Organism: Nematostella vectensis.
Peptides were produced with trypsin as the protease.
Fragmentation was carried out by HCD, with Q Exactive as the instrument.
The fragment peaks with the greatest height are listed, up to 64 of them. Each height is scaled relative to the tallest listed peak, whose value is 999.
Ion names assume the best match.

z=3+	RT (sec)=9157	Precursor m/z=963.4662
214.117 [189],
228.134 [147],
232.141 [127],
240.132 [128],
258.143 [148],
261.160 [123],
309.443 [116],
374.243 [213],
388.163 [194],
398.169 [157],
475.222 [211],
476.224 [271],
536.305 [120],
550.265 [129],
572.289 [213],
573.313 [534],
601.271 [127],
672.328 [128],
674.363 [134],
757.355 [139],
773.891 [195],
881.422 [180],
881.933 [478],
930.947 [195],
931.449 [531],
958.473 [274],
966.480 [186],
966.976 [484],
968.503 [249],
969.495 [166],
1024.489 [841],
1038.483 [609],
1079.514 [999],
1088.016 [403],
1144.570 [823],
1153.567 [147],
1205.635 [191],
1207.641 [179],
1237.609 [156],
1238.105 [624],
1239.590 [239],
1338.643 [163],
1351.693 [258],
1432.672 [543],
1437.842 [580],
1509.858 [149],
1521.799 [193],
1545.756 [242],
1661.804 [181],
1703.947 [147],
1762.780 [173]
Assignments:
m/z 232.14: y2
m/z 573.31: y5
m/z 674.36: y6
m/z 1038.48: y9
m/z 1432.67: y13
m/z 1545.76: y14
m/z 881.42: y16 2+
m/z 930.95: y17 2+
m/z 966.48: y18 2+
m/z 1088.02: y20 2+
m/z 1144.57: y21 2+
m/z 1237.61: y22 2+
m/z 214.12: b3
m/z 601.27: b6
m/z 1079.51: y20-NH3 2+
m/z 398.17: b5-NH3
m/z 388.16: internal-SNW
What it could be:
- AAASNWLQDAVTDLGHSIC[Carbamidomethyl]GFTPMLGR, probability 0.99
Mods: carbamidomethylation on C19
Monoisotopic mass: 2887.3745 Da
Precursor error: +0.8 ppm
Bonds covered: 13 of 26
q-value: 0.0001
From protein: Cation efflux protein transmembrane domain-containing protein (NEMVEDRAFT_v1g107804, A7S7N6)
Position in protein: 135-161
Order not fixed by the main ion series: S4-N5, Q8-D9, T12-D13, G15-I18, C19-F21, P23-L25, G26-R27